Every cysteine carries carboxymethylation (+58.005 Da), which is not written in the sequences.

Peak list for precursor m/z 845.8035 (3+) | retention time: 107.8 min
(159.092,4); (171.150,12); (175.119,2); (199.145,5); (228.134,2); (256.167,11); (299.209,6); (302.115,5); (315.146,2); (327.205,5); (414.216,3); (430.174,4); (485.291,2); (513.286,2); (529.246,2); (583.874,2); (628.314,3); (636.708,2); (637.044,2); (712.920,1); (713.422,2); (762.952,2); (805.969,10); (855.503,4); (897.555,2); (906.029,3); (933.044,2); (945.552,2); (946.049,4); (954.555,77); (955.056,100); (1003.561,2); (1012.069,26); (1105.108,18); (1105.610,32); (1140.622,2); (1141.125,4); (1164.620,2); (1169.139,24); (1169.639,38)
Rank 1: VVGAWDPTVSVEEIRPQITALVR [99%]
PTMs: none
Chemical formula: C114H187N31O34
Precursor error: +1.2 ppm
Bond coverage: 12 of 22
Precursor neutral mass: 2534.389 Da
Stretches of unproven order: S10-V11, I14-R15, P16-V22
Fragment matches: 159.09 imm(W) | 171.15 a2+ | 175.12 y1+ | 199.15 b2+ | 228.13 int. VGA | 256.17 b3+ | 299.21 a4+ | 302.12 int. WD | 315.15 int. GAW | 327.21 b4+ | 414.22 int. VGAW | 430.17 int. GAWD | 485.29 a5+ | 513.29 b5+ | 583.87 y10++ | 628.31 b6+ | 712.92 y12++ | 713.42 y12++ isotope | 805.97 y14++ | 855.50 y15++ | 897.56 y8+ | 906.03 y16++ | 945.55 y17-H2O++ | 946.05 y17-NH3++ | 954.56 y17++ | 955.06 y17++ isotope | 1003.56 y18-NH3++ | 1012.07 y18++ | 1105.11 y19++ | 1105.61 y19++ isotope | 1140.62 y20++ | 1141.13 y20++ isotope | 1169.14 y21++ | 1169.64 y21++ isotope

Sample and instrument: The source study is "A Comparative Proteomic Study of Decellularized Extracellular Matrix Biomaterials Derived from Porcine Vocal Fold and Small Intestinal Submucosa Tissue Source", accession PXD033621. The sample comes from Sus scrofa. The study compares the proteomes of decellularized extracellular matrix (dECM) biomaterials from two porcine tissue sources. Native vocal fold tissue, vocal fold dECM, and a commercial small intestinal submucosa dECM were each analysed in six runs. Conditions of this sample: material: vocal fold; treatment: decellularized. Digestion enzyme: trypsin. Spectra from Orbitrap Fusion.